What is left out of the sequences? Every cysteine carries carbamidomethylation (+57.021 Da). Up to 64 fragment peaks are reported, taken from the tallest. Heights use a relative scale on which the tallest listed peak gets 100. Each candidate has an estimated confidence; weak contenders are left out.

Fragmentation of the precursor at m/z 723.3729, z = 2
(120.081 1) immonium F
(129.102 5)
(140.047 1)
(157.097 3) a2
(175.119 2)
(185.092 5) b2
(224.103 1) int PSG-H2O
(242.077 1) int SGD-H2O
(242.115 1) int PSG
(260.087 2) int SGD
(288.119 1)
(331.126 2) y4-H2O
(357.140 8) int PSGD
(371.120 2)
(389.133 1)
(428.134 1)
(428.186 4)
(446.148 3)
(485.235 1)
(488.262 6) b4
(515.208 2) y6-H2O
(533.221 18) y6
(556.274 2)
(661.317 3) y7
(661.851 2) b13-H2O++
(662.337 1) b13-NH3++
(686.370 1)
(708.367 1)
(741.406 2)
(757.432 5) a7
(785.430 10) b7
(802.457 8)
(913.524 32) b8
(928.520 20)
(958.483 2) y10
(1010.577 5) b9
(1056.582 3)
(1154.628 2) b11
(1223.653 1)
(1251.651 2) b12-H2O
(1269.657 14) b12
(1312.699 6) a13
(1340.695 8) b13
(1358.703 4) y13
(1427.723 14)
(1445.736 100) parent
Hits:
* SPFRPTVKPSGDAS - high
Elemental formula: C63H100N18O21
Cleavages seen: 9 of 13
Termini: one end was not made by the enzyme
Stretches of unproven order: F3-R4, P5-V7, S10-G11

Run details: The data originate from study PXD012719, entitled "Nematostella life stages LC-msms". The material is from Nematostella vectensis. Cleavage enzyme: trypsin. Mass spectrometer: Q Exactive. The software merged each recognised isotope cluster into one peak at charge 1.